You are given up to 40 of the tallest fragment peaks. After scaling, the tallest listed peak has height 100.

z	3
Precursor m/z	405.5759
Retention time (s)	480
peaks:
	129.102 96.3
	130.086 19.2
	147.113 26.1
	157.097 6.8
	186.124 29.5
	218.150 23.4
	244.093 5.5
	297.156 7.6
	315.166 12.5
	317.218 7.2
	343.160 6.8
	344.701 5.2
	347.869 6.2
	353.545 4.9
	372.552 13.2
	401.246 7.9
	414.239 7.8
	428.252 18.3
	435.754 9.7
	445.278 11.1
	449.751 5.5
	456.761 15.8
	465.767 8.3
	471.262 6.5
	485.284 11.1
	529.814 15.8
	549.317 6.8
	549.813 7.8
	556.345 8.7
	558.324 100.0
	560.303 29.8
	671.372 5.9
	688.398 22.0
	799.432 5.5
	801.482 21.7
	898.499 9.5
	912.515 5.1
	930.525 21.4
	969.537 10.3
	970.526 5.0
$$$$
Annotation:
m/z 129.102: a2
m/z 130.086: y1-17
m/z 147.113: y1
m/z 157.097: b2
m/z 186.124: GK internal
m/z 218.150: y2
m/z 244.093: DQ internal
m/z 297.156: GKE-18 internal
m/z 315.166: GKE internal
m/z 317.218: y3
m/z 343.160: DQV internal
m/z 344.701: y6(2+)
m/z 353.545: y9(3+)
m/z 372.552: y10(3+)
m/z 401.246: y7(2+)
m/z 414.239: b4
m/z 428.252: y4-17
m/z 445.278: y4
m/z 449.751: b8(2+)
m/z 456.761: y8-18(2+)
m/z 465.767: y8(2+)
m/z 529.814: y9(2+)
m/z 549.317: y10-18(2+)
m/z 549.813: y10-17(2+)
m/z 558.324: y10(2+)
m/z 560.303: y5
m/z 671.372: y6-17
m/z 688.398: y6
m/z 801.482: y7
m/z 898.499: b8
m/z 912.515: y8-18
m/z 930.525: y8
Top hit: VGKELKDQVAK
Chance of being right: 99%
Modifications: none; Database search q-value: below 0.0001; Organism: Akkermansia muciniphila; Stretches of unproven order: none

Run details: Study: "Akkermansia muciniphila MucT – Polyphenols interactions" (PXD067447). Sample from Akkermansia muciniphila ATCC BAA-835. The sample: strain: MucT (ATCC BAA-835); material: cells; medium: basal medium; treatment: vehicle control; time: 21 h. Protease for the digest: trypsin. Precursors were fragmented using HCD; instrument: Orbitrap Exploris 480.